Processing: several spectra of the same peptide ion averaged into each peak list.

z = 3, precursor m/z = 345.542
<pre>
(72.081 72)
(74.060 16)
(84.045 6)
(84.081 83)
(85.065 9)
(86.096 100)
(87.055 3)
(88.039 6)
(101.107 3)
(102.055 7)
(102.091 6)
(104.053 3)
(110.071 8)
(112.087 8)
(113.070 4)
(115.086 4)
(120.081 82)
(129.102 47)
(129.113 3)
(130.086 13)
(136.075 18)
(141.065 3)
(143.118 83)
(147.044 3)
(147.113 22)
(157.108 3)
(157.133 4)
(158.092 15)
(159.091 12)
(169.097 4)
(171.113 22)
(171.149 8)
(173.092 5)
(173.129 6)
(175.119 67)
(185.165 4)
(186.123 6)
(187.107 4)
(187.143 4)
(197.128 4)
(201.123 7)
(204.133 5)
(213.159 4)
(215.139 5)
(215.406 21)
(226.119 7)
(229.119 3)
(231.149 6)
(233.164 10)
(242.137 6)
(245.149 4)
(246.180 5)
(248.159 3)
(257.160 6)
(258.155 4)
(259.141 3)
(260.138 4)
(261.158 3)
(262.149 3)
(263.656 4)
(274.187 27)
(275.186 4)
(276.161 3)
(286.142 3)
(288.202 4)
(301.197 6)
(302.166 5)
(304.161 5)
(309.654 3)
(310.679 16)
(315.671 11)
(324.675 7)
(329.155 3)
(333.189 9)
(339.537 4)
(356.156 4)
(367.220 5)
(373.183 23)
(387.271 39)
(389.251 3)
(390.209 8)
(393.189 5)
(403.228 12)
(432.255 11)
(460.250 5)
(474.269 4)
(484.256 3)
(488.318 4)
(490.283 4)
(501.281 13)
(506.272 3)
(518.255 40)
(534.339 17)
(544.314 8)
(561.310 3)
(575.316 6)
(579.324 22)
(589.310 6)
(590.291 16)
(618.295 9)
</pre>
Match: RTDKFIVR
Confidence: 0.99
Runners-up: none
Elemental formula: C46H79N15O12; Calculated mass: 1033.6033 Da; Explained intensity: 49%; Bond coverage: 6 of 7; Protein's organism: Escherichia coli
Labelled peaks:
| m/z | ion |
|---|---|
| 72.081 | Imm-V |
| 74.060 | Imm-T |
| 84.081 | Imm-K-17 |
| 86.096 | Imm-L/I |
| 88.039 | Imm-D |
| 101.107 | Imm-K |
| 112.087 | Imm-R-17 |
| 120.081 | Imm-F |
| 129.113 | a1 |
| 157.108 | y1-18 |
| 158.092 | y1-17 |
| 175.119 | y1 |
| 242.137 | b4-18(2+) |
| 257.160 | y2-17 |
| 258.155 | b2 |
| 274.187 | y2 |
| 275.186 | y2 13C |
| 315.671 | b5-18(2+) |
| 324.675 | b5(2+) |
| 339.537 | precursor-18(3+) |
| 356.156 | b3-17 |
| 373.183 | b3 |
| 387.271 | y3 |
| 389.251 | int KFI |
| 484.256 | b4-17 |
| 488.318 | int KFIV |
| 501.281 | b4 |
| 534.339 | y4 |

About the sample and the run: Biological source: Escherichia coli. Fragment ions were generated by HCD.